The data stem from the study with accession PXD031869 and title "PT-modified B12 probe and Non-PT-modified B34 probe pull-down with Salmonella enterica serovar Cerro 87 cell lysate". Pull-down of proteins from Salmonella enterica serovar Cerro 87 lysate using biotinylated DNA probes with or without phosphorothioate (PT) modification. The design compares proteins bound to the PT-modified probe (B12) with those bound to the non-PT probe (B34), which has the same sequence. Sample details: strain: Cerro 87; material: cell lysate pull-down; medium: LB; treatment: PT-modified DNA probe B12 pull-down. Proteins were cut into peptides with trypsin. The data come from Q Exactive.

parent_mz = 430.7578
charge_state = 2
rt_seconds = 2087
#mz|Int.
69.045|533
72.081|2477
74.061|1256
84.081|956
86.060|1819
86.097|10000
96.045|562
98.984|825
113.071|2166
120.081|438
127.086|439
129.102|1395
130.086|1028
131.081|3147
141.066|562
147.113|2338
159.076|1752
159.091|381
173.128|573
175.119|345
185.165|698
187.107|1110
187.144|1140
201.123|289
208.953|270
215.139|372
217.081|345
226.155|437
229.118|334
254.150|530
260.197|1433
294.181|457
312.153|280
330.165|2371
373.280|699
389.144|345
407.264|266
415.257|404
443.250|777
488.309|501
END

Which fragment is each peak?
y1 147.113 | y2 260.197 | y3 373.280 | y4 488.309 | b2 159.076 | y1-H2O 129.102 | y1-NH3 130.086 | b2-H2O 141.066 | b3-H2O 254.150 | a2 131.081 | internal-TL-CO 187.144 | internal-DL-CO 201.123 | internal-TL 215.139 | internal-TD 217.081 | internal-DL 229.118 | internal-LTD-H2O 312.153 | internal-LTD 330.165 | internal-LTDL 443.250 | imm. T 74.061 | imm. K-NH3 84.081 | imm. L/I 86.097

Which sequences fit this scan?
GTLTDLLK
P(correct): 98%

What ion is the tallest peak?
At m/z 86.097: imm. L/I, corresponding to the immonium ion of leucine or isoleucine.